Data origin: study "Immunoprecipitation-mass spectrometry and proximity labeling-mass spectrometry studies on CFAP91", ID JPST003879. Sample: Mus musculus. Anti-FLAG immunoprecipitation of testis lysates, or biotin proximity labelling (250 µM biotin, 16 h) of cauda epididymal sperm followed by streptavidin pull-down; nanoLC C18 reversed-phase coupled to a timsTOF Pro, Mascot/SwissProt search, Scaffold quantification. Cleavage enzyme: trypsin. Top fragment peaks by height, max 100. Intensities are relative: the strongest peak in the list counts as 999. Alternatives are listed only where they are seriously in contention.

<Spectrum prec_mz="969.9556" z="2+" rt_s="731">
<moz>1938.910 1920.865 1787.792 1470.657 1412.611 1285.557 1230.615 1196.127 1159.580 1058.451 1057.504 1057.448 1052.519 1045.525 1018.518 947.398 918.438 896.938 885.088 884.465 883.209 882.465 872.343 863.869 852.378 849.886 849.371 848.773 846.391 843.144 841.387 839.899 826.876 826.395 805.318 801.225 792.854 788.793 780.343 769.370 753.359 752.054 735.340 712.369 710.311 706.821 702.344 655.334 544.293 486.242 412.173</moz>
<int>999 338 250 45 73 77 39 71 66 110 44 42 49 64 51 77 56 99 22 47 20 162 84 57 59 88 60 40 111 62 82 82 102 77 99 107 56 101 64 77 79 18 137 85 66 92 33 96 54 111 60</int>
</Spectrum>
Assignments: 780.343 is y6, 1057.448 is y8 +YN, 706.821 is y11²⁺ +QNI, 735.340 is y12²⁺ +G, 792.854 is y13²⁺ +D, 655.334 is b6, 769.370 is b7 +N, 882.465 is b8 +I, 1045.525 is b9 +Y, 1159.580 is b10 +N, 1230.615 is b11 +A, 1938.910 is p
Rank 1: [Carbamidomethyl]-LALDGQNIYNAC[Carbamidomethyl]C[Carbamidomethyl]TLR
Estimated confidence: 0.70
Not ruled out: something unlisted (0.30)
Measured neutral mass: 1937.897 Da